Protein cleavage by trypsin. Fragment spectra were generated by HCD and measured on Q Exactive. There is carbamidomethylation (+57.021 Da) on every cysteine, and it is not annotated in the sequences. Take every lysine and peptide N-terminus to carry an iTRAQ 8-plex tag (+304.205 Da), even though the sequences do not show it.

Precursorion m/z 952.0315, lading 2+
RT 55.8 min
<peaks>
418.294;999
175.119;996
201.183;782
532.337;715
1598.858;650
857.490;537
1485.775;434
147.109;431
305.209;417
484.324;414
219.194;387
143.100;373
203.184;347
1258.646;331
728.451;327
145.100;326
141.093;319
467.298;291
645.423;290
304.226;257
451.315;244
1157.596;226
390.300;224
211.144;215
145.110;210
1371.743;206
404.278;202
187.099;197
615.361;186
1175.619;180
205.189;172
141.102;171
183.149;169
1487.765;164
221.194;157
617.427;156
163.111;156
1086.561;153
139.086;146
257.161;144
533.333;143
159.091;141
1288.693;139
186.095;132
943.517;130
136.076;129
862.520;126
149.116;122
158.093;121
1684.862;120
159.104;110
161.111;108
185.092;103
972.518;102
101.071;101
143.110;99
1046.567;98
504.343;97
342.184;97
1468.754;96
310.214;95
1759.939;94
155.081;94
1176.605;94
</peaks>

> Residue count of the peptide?
14 residues.

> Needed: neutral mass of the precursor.
In daltons, 1902.048, from (m/z − 1.00728) × 2.

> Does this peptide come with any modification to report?
The answer is no.

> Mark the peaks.
y1 = 175.119, y4 = 484.324, y5 = 615.361, y6 = 728.451, y7 = 857.490, y8 = 972.518, y9 = 1086.561, y10 = 1157.596, y11 = 1258.646, y13 = 1485.775, b1 = 418.294, b2 = 532.337, b3 = 645.423, b7 = 1046.567, b8 = 1175.619, b9 = 1288.693, y1-NH3 = 158.093, y2-NH3 = 257.161, y4-NH3 = 467.298, y13-NH3 = 1468.754, a1 = 390.300, a2 = 504.343, a3 = 617.427, prec-NH3^2 = 943.517, internal PL-CO = 183.149, internal PL = 211.144, internal PLV = 310.214, internal IMP = 342.184

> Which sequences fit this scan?
LNLTANDEIMPLVR, probability 99%

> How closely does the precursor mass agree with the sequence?
Expected m/z 952.0348; deviation -3.5 ppm.

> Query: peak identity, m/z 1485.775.
m/z 1485.775 is due to y13, that is, the last 13 residues (NLTANDEIMPLVR), charge 1+.